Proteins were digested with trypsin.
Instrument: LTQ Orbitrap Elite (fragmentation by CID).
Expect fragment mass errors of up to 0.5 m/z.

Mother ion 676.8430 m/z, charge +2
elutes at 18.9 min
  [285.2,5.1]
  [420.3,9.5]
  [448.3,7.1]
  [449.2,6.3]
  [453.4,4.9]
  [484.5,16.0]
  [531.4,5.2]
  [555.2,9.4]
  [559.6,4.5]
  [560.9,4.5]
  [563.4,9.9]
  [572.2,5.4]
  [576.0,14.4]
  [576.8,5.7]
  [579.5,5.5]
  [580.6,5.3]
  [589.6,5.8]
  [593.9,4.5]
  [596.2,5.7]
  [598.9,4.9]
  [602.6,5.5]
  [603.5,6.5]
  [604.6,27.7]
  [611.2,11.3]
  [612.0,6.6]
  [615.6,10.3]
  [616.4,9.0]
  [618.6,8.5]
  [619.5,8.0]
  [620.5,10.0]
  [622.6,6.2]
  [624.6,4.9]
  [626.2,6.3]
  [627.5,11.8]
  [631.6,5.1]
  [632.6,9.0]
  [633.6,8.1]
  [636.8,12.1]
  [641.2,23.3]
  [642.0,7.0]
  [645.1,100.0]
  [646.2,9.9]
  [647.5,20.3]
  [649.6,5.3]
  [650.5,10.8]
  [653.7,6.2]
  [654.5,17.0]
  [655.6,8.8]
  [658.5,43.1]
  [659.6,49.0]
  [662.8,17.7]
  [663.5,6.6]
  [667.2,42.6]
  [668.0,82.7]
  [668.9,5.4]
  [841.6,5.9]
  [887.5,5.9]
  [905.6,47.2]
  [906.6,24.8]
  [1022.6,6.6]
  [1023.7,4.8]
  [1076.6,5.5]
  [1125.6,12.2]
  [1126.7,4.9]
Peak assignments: 285.2 [b3], 420.3 [a4], 563.4 [y10(2+)], 627.5 [y11(2+)], 668.0 [parent-H2O(2+)], 905.6 [y8], 906.6 [y8 isotope], 1125.6 [y10], 1126.7 [y10 isotope]
Best candidate: VQGYPGRFPM(ox)GK (prob. 0.95)
Theoretical neutral mass: 1351.6707 Da
Precursor mass error: +0.6 ppm
Share of listed intensity explained: 24%
Bonds covered: 4 of 11
Order taken from the database: P5-K12